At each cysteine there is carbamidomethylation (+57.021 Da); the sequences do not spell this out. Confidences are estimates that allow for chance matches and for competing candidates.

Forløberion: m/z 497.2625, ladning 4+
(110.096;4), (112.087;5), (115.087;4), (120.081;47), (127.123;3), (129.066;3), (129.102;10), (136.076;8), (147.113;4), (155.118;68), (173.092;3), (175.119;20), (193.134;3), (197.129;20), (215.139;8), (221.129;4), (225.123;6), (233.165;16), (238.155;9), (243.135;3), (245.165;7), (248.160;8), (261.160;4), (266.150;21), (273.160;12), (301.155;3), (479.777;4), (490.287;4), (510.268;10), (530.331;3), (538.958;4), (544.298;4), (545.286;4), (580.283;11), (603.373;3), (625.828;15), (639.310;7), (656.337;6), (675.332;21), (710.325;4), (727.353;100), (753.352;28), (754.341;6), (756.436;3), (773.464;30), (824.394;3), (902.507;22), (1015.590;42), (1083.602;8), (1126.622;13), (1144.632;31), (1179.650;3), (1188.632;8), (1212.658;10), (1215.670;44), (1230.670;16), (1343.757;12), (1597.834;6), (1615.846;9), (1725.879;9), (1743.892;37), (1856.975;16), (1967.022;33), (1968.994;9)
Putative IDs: {"QLEREN[+0.9840]AELESRILER": 0.75, "Q[+0.9840]LERENAELESRILER": 0.15}
Neutral mass: 1985.021 Da
What each peak is (first sequence): 1215.67 -> y10, 1015.59 -> y8, 1144.63 -> y9, 773.46 -> y6, 753.35 -> b6-H2O, 902.51 -> y7, 175.12 -> y1, 1126.62 -> y9-H2O, 510.27 -> b4-NH3, 1615.85 -> y13, 639.31 -> b5-NH3, 754.34 -> b6-NH3, 225.12 -> b2-NH3, 656.34 -> b5, 1597.83 -> y13-H2O, 112.09 -> imm(R-NH3), 824.39 -> b7-H2O, 756.44 -> y6-NH3, 530.33 -> y4

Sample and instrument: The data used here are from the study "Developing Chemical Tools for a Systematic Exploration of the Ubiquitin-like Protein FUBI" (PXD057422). This sample is of Homo sapiens origin. Experimental condition: strain: HEK293T; material: cell lysate pulldown; extract: neutravidin affinity pulldown. Proteolysis: trypsin. The experiment used Orbitrap Exploris 480 as its mass spectrometer. Peaks come from MaxQuant's processed lists, in which most multiply charged fragments are given as 1+.